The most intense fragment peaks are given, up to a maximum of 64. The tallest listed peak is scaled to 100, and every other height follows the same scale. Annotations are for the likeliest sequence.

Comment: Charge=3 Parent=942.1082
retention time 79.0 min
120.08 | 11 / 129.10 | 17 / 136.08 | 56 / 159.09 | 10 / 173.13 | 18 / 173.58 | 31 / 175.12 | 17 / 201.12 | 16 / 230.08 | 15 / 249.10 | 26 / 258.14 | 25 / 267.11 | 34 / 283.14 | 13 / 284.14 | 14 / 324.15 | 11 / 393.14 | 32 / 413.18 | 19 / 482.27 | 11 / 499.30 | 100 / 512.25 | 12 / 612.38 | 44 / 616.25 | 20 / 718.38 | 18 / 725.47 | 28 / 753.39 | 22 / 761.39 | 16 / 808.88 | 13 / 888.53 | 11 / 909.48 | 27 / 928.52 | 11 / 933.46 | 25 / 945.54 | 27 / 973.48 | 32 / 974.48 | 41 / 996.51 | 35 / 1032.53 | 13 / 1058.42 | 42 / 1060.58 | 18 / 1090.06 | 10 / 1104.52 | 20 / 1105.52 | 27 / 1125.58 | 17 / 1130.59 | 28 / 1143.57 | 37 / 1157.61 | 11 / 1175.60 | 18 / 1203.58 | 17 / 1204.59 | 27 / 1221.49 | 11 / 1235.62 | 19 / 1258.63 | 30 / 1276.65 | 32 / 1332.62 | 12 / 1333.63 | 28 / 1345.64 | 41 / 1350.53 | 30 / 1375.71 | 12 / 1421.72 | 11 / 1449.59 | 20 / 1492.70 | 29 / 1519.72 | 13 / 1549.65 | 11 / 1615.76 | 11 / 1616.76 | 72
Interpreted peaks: 175.12 y1 +R; 499.30 y4 +PIN; 612.38 y5 +L; 725.47 y6 +I; 888.53 y7 +Y; 945.54 y8 +G; 1060.58 y9 +D; 1175.60 y10 +D; 1276.65 y11 +T; 1375.71 y12 +V; 324.15 b2 +HW; 616.25 b4 +EY; 1058.42 b8; 1221.49 b9 +Y; 1350.53 b10 +E; 1449.59 b11 +V; 482.27 y4-NH3; 928.52 y8-NH3; 136.08 immonium Y; 159.09 immonium W
Top hit: HWEYPSEEYEVVTDDGYILPINR (confident, 99%)
Elemental formula: C129H182N30O42
Share of listed intensity explained: 35%
Cleavages seen: 15 of 22
Residues whose order the peaks leave open: H1-W2, E3-Y4, P5-E8, P20-N22

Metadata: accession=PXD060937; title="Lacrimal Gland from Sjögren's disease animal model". The biological source of the sample is Mus musculus. Sample conditions: material: lacrimal gland; strain: NOR/LtJ (NOD-derived); health: Sjögren's disease model (dry eye); time: 38 weeks of age; extract: urea lysate, S-Trap tryptic digest. Proteolysis: trypsin. Spectra from Orbitrap Fusion ETD, fragmentation method HCD.